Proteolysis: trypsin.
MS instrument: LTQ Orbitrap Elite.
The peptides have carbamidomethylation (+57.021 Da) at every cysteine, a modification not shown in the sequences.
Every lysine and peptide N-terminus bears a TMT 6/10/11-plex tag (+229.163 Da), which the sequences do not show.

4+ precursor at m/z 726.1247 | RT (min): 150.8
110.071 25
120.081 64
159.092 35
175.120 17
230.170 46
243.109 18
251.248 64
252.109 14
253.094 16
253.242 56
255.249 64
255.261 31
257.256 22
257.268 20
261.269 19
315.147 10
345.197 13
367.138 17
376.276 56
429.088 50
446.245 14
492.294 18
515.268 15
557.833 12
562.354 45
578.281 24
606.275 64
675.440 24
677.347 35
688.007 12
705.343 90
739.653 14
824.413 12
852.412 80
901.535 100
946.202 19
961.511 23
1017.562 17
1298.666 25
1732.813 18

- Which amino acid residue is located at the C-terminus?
  Lysine, K.

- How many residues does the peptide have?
  Peptide length = 19 residues.

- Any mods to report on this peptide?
  Nope.

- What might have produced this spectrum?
  DTCVFINQWQINHDPELWK (very strong)

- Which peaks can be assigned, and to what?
    110.071 imm(H)
  120.081 imm(F)
  159.092 imm(W)
  230.170 whole tag
  243.109 internal-NQ
  252.109 internal-NH
  253.094 internal-HD
  315.147 internal-QW
  345.197 b1
  367.138 internal-NHD
  376.276 y1
  446.245 b2
  562.354 y2
  578.281 a3
  606.275 b3
  675.440 y3
  677.347 a4
  705.343 b4
  824.413 a5
  852.412 b5
  901.535 y5

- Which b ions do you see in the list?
  b1, b2, b3, b4 and b5.

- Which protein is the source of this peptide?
  Cytochrome P450 1A (A0A3Q2CQH2), residues 409 to 427; it is shared, with other genes numbering 1.

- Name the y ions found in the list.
  y1, y2, y3 and y5.

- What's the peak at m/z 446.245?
  m/z 446.245 is identified as b2, representing the first 2 residues (DT), charge 1+.